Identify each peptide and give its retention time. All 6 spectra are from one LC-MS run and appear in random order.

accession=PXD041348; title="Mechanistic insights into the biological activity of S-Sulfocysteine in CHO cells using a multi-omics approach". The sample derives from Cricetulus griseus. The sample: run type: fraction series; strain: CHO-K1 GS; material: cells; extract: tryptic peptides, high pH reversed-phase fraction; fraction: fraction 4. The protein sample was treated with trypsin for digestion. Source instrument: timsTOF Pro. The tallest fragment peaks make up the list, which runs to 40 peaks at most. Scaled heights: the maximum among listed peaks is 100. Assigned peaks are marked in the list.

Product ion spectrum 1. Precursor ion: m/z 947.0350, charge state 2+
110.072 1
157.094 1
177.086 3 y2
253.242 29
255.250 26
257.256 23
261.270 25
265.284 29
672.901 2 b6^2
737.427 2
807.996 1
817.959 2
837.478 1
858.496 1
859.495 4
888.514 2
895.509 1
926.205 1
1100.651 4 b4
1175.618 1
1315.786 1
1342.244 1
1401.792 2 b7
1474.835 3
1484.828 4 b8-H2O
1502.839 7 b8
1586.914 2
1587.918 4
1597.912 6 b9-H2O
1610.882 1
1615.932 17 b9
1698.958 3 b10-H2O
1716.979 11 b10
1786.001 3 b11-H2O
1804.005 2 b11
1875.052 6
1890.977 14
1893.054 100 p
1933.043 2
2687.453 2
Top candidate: [TMTpro]-K[TMTpro]EFSPFGTITSA
Match confidence: almost certain, 99%
RT: 123.5 min

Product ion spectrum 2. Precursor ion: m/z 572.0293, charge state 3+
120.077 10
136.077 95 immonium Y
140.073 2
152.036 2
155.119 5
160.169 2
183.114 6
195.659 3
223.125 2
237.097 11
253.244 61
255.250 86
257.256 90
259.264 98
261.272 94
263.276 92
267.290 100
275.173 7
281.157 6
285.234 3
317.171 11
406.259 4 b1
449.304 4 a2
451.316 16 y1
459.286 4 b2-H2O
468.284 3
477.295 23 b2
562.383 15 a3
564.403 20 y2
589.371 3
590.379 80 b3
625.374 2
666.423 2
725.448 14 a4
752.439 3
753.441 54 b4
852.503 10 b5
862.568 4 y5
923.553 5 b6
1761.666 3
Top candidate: [TMTpro]-TALYVANLIK[TMTpro]
Match confidence: almost certain, 99%
RT: 137.1 min

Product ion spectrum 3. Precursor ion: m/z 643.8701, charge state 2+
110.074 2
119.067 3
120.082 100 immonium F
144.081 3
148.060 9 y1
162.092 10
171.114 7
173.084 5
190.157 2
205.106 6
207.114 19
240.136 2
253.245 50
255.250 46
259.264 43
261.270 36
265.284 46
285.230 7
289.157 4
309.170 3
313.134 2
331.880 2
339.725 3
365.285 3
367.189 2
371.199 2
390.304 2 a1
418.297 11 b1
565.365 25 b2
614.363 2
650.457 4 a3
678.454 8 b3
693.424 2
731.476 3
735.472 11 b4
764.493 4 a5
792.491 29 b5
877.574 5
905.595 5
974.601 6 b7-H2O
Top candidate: [TMTpro]-LFIGGLSFE
Match confidence: almost certain, 99%
RT: 170.1 min

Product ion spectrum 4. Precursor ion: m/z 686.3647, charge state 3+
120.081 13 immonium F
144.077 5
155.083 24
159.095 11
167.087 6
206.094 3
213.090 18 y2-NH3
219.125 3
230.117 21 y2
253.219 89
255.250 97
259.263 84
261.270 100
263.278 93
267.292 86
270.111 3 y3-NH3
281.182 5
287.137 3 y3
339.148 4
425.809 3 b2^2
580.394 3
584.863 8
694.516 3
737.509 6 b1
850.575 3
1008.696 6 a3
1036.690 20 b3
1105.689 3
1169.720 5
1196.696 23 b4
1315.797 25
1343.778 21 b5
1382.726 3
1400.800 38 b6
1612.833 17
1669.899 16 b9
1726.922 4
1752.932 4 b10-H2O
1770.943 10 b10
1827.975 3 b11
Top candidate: [TMTpro]-K[TMTpro]IWC[Carbamidomethyl]FGPDGTGPN
Match confidence: almost certain, 99%
RT: 119.4 min

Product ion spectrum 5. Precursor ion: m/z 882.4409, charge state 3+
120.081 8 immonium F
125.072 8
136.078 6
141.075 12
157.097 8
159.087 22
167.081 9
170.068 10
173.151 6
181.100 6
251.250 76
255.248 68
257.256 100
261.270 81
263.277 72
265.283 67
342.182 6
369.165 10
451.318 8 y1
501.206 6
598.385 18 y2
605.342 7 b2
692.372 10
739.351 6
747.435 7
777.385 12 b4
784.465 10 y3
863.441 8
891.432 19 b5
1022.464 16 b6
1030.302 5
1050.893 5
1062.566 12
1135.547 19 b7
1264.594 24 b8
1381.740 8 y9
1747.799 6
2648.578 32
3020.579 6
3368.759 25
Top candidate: [TMTpro]-WNGDNMLEPSANMPWFK[TMTpro]
Match confidence: almost certain, 99%
RT: 159.3 min

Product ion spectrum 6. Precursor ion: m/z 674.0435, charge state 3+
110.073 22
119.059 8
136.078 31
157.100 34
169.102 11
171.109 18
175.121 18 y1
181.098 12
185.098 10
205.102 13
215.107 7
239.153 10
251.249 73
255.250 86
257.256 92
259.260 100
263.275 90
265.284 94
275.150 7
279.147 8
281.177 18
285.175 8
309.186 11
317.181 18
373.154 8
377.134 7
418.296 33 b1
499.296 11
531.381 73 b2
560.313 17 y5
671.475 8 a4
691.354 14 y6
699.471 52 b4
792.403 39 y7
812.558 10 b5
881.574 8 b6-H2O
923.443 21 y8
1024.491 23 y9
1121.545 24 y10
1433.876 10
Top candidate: [TMTpro]-LLPALSPTMTMGTVQR
Match confidence: almost certain, 99%
RT: 143.3 min